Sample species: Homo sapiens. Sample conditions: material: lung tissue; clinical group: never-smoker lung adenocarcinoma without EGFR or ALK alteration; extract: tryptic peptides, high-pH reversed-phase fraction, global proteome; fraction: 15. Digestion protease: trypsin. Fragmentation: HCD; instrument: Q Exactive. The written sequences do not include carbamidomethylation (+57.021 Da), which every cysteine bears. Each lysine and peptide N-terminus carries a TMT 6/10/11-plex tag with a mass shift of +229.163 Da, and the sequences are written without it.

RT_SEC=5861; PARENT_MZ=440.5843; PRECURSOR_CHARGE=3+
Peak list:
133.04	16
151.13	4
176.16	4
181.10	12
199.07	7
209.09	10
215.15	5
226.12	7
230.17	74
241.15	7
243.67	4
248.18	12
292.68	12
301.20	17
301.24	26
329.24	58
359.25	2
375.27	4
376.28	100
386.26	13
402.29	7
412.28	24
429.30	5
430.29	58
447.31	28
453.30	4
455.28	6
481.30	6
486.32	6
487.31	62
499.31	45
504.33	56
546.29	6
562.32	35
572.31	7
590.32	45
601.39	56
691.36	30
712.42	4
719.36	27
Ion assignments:
376.28  y1 +K
504.33  y2 +Q
601.39  y3 +P
301.20  y3++
329.24  b1 +V
430.29  b2 +T
590.32  b3 +C
719.36  b4 +E
359.25  y1-NH3
486.32  y2-H2O
487.31  y2-NH3
292.68  y3-NH3++
712.42  y4-H2O
412.28  b2-H2O
572.31  b3-H2O
301.24  a1
402.29  a2
562.32  a3
691.36  a4
226.12  internal PQ
133.04  C(cam) immonium
230.17  tag ion
Call: VTCEPQK
Match probability: 99%
Next best: none in contention
Chemical formula: C51[13C]8H100N12[15N]2O17S; Calculated monoisotopic mass: 1318.7321 Da; Backbone bonds with an ion: 6 of 6; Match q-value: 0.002; Source protein: Integrin alpha-6 (ITGA6, P23229); Taxon: Homo sapiens; Observed mass: 1318.731 Da